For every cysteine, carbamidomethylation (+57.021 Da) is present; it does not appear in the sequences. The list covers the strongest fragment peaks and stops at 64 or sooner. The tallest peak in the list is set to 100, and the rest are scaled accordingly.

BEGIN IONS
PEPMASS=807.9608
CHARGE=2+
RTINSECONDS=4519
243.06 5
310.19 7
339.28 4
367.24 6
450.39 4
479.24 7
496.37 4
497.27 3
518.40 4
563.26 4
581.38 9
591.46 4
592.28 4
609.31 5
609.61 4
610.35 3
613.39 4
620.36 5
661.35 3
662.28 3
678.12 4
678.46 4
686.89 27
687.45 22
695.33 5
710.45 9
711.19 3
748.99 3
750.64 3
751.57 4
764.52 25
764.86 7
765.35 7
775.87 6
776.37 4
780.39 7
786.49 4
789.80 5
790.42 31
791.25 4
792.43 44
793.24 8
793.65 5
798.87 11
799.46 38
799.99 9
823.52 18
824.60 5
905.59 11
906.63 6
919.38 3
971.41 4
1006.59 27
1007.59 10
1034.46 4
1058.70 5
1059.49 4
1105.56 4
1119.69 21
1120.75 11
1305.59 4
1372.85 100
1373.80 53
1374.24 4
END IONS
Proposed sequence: NKPGVITLPSGLQYK, very strong, 99%
Modified residues: none
Calculated monoisotopic mass: 1613.9141 Da
Mass error: -4.4 ppm
Matched intensity: 57%
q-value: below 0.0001
Source protein: peptidylprolyl isomerase (AB1Y20_022100, A0AB34JHT7)
Neutral mass: 1613.907 Da
Order not shown by the fragments: N1-K2, P3-V5, S10-Q13, Y14-K15
Ion assignments: y2 310.19 | y6 695.33 | y7 792.43 | y8 905.59 | y9 1006.59 | y10 1119.69 | y13 1372.85 | y13^2+ 686.89 | b2 243.06 | b5 496.37 | b6 609.31 | b7 710.45 | b8 823.52 | b5-NH3 479.24 | a6 581.38 | parent-H2O^2+ 798.87 | y7 M+1 793.24 | b8 M+1 824.60 | y8 M+1 906.63 | y10 M+1 1120.75 | y13 M+1 1373.80

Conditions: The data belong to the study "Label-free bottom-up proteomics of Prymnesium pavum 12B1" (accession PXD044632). Organism(s): Prymnesium parvum. The sample: strain: 12B1; material: lyophilized cell pellet; extract: tryptic peptides (urea/SDS lysate). The protein sample was treated with trypsin for digestion. The measurements used Orbitrap Fusion as the mass spectrometer and CID for fragmentation. Fragment m/z values are accurate only to about 0.5.